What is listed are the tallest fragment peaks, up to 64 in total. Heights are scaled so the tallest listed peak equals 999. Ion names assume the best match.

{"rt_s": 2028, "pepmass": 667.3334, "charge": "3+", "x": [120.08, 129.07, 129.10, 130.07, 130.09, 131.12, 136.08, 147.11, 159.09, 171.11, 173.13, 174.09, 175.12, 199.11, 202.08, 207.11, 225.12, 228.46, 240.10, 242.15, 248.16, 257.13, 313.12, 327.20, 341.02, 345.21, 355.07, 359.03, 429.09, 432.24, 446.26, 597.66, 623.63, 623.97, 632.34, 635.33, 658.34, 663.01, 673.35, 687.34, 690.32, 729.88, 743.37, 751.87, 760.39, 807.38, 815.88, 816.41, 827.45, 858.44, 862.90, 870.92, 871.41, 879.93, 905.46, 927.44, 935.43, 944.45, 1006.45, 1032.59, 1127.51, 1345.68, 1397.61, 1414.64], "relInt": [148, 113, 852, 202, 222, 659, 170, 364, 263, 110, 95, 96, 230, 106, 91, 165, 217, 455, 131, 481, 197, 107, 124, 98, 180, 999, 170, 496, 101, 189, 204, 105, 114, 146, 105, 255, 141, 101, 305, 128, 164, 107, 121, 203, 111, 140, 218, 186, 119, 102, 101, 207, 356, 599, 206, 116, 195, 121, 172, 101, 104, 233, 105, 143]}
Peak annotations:
147.11 y1
248.16 y2
345.21 y3
446.26 y4
632.34 y5
760.39 y6
687.34 y11^2+
751.87 y12^2+
815.88 y13^2+
879.93 y14^2+
242.15 b2
927.44 b15^2+
129.10 y1-H2O
130.09 y1-NH3
327.20 y3-H2O
743.37 y6-NH3
807.38 y13-NH3^2+
870.92 y14-H2O^2+
871.41 y14-NH3^2+
935.43 y15-NH3^2+
225.12 b2-NH3
171.11 int(TP-CO)
199.11 int(TP)
257.13 int(QQ)
159.09 imm W
Ranked matches:
1. LQQQEQREEAQWTPTK [firm]
Chemical formula: C85H134N26O30
Mass error: +1.2 ppm
Organism: Homo sapiens
Precursor neutral mass: 1998.978 Da

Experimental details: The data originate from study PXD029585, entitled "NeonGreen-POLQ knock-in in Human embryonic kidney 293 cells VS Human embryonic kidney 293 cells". Derived from Homo sapiens. Recorded for this sample: strain: HEK-293T; material: nuclear extract; extract: mNeonGreen-Trap immunoprecipitation. Proteolysis was carried out with trypsin. Run on Orbitrap Exploris 480, fragmented with HCD.